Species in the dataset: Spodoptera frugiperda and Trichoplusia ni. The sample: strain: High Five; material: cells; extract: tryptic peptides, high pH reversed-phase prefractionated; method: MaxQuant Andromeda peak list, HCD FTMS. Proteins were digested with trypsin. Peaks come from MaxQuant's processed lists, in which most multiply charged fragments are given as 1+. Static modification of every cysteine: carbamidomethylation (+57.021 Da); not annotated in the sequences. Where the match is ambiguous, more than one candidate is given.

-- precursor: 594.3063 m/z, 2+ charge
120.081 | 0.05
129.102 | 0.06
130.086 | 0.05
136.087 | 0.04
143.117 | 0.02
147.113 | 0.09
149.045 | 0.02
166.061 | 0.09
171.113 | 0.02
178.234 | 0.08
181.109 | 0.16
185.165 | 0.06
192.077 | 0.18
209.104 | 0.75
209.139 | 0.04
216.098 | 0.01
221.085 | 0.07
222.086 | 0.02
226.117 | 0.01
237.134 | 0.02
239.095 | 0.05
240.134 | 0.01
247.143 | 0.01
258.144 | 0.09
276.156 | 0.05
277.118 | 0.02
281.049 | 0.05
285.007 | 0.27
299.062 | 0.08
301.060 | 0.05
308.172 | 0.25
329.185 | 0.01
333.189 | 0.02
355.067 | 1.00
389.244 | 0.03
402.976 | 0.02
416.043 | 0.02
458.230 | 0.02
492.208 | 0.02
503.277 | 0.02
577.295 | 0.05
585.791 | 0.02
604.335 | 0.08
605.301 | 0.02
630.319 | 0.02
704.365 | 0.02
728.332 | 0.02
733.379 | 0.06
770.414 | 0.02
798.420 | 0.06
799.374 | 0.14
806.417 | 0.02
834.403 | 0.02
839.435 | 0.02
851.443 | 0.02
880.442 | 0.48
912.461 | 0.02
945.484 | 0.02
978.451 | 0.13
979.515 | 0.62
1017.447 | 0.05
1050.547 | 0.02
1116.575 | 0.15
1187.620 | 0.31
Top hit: AHVFETNIEK
Certainty: 99%
Monoisotopic mass: 1186.5982 Da; Explained intensity: 52%; Bond coverage: 9 of 9; Precursor neutral mass: 1186.598 Da; Residues the ladder does not order: none
Fragment assignments: 147.11 = y1, 276.16 = y2, 389.24 = y3, 503.28 = y4, 604.34 = y5, 733.38 = y6, 880.44 = y7, 979.52 = y8, 1116.58 = y9, 209.10 = b2, 308.17 = b3, 799.37 = b7, 912.46 = b8, 129.10 = y1-H2O, 130.09 = y1-NH3, 258.14 = y2-H2O, 181.11 = a2, 585.79 = p-NH3(2+), 209.14 = internal HV-CO, 216.10 = internal TN, 237.13 = internal HV, 247.14 = internal VF, 277.12 = internal FE, 329.19 = internal TNI, 492.21 = internal FETN, 120.08 = immonium F